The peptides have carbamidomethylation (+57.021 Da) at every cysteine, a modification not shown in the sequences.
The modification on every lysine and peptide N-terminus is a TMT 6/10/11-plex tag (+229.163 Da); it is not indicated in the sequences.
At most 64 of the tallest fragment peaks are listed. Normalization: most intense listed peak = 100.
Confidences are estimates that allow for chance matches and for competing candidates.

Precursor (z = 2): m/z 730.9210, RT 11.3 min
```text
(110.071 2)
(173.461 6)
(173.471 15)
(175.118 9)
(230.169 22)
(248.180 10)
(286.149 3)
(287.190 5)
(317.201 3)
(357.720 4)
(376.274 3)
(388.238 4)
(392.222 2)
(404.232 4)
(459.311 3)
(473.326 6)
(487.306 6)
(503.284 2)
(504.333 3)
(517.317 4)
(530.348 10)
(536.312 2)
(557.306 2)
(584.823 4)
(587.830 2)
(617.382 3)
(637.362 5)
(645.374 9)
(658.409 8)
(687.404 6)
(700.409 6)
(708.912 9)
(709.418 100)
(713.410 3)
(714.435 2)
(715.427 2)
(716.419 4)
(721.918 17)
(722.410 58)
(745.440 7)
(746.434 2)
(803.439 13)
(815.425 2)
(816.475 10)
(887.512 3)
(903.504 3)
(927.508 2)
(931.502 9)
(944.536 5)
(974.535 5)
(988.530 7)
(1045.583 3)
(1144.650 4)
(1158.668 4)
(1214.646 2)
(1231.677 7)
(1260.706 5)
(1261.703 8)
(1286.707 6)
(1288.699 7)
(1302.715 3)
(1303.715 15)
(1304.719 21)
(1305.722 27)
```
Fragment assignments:
376.274,y1+
473.326,y2+
530.348,y3+
658.409,y4+
745.440,y5+
816.475,y6+
944.536,y7+
1144.650,y9+
317.201,b1+
404.232,b2+
517.317,b3+
645.374,b4+
716.419,b5+
803.439,b6+
931.502,b7+
988.530,b8+
927.508,y7-NH3+
617.382,a4+
903.504,a7+
721.918,parent-H2O++
722.410,parent-NH3++
230.169,whole tag
Putative peptide: SSLQASQGPK (probable, 90%)
Backbone bonds with an ion: 9 of 9 | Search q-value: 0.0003 | Protein: Vacuolar protein sorting-associated protein 17 (CTHT_0037840, G0S876) | Position in protein: 543-552 | Species: Chaetomium thermophilum | Neutral mass: 1459.827 Da

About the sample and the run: The specimen is from Thermochaetoides thermophila. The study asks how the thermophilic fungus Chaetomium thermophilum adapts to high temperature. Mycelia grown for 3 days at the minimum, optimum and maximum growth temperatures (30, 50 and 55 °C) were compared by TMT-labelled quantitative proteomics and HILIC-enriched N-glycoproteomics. Proteolysis was carried out with trypsin. These are HCD spectra acquired on Q Exactive Plus.